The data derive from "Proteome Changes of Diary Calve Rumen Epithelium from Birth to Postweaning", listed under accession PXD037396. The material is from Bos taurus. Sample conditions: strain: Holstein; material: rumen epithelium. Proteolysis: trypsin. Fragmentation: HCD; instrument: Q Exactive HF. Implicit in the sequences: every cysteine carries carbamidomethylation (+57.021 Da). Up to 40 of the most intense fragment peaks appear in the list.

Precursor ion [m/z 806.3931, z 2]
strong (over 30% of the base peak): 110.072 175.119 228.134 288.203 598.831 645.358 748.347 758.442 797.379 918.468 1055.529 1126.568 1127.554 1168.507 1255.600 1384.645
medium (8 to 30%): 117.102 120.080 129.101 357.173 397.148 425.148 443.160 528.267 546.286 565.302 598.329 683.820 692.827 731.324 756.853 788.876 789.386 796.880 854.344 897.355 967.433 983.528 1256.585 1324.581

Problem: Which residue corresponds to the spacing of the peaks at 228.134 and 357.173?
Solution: Taking the difference yields 129.039, in agreement with glutamate (E), residue mass 129.043.

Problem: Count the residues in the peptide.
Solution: 13 amino acid residues.

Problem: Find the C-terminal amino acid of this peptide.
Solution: Residue: arginine (R).

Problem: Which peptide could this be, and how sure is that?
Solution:
  VQEEAHCLVEELR, probability 99%

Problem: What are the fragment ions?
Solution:
mz,ion
918.468,y7
1384.645,y11
1055.529,y8
175.119,y1
228.134,b2
1255.600,y10
288.203,y2
1126.568,y9
797.379,prec-H2O^2
748.347,y12-NH3^2
758.442,y6
110.072,Imm-H
645.358,y5
756.853,y12^2
692.827,y11^2
546.286,y4
528.267,y8^2
683.820,y11-H2O^2
854.344,b7
357.173,b3
1324.581,b11
967.433,b8

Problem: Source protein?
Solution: unspecific monooxygenase (CYP2C90, A0AAA9TR99), residues 145 to 157; number of other genes with the same peptide: 1.

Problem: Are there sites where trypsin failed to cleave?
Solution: Missed cleavages: none.